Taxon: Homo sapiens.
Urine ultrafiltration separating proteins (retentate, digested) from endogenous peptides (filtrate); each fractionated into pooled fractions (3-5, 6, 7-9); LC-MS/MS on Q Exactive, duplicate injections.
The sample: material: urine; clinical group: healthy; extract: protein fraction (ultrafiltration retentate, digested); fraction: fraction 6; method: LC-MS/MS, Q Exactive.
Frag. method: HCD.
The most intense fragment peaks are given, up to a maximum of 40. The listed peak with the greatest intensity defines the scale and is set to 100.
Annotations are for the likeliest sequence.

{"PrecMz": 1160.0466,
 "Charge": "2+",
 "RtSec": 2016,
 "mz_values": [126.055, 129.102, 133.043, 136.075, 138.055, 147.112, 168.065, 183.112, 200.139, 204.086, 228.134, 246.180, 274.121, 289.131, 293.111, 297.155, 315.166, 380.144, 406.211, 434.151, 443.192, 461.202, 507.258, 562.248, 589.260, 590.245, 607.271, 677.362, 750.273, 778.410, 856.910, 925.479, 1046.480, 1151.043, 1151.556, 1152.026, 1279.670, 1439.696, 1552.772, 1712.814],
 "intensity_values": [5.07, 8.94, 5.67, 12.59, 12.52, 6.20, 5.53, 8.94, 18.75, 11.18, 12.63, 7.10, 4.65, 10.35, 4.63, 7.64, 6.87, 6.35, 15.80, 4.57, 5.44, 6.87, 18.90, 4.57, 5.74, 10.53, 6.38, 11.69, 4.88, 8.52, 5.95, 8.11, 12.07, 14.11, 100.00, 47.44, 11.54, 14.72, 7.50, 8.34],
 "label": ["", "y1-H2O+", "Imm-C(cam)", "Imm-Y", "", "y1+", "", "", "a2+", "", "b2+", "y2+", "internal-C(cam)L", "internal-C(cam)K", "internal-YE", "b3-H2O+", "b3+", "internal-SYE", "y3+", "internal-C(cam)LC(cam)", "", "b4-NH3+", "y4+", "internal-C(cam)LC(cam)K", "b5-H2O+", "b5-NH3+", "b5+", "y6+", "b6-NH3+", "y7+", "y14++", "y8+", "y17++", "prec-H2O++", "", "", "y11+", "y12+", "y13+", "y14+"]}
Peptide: QVSYEC(cam)LC(cam)KPEFTGLTC(cam)VK, probability 0.99
Theoretical neutral mass: 2318.0745 Da
Mass error: +1.8 ppm
Source protein: Protein delta homolog 1 (DLK1, P80370)
Organism: Homo sapiens
Residues whose order the peaks leave open: Q1-V2, Y4-E5, K9-E11, G14-L15